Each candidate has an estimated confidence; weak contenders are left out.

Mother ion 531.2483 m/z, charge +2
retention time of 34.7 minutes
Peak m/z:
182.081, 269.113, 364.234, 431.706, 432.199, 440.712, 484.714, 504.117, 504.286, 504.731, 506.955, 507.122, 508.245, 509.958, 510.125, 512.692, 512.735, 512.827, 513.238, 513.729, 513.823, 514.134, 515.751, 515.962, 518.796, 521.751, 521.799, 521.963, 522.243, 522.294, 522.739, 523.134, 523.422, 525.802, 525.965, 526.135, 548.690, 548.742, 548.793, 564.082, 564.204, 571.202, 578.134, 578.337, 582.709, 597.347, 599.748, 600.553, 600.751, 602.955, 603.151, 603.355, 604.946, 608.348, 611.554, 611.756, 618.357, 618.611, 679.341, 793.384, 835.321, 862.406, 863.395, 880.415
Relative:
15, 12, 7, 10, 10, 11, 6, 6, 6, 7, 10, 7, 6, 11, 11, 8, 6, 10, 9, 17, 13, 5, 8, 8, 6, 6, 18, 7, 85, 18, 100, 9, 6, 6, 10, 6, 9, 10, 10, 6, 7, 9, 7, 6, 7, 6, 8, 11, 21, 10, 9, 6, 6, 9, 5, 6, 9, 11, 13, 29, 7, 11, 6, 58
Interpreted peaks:
182.081 y1 +Y
269.113 y2 +S
835.321 y7
364.234 b3 +LIH
679.341 b6 +EGE
793.384 b7 +N
880.415 b8 +S
440.712 b8++
862.406 b8-H2O
863.395 b8-NH3
431.706 b8-H2O++
432.199 b8-NH3++
522.243 precursor-H2O++
522.739 precursor-NH3++
Sequence: LIHEGENSY
How sure: almost certain, 99%
Modifications: none | Error: -0.5 ppm | Matched intensity: 46% | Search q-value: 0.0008 | Protein: Zinc finger protein 460 (ZNF460, Q14592) | Taxon: Homo sapiens | Measured neutral mass: 1060.482 Da

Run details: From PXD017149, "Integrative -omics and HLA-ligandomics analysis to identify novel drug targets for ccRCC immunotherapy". The sample comes from Homo sapiens. Conditions of this sample: material: tumor tissue; clinical group: clear cell renal cell carcinoma; extract: HLA class I peptides (W6/32 immunoprecipitation). Note that the peptides were measured with no protease digestion. The instrument was LTQ Orbitrap, and the fragmentation method was CID.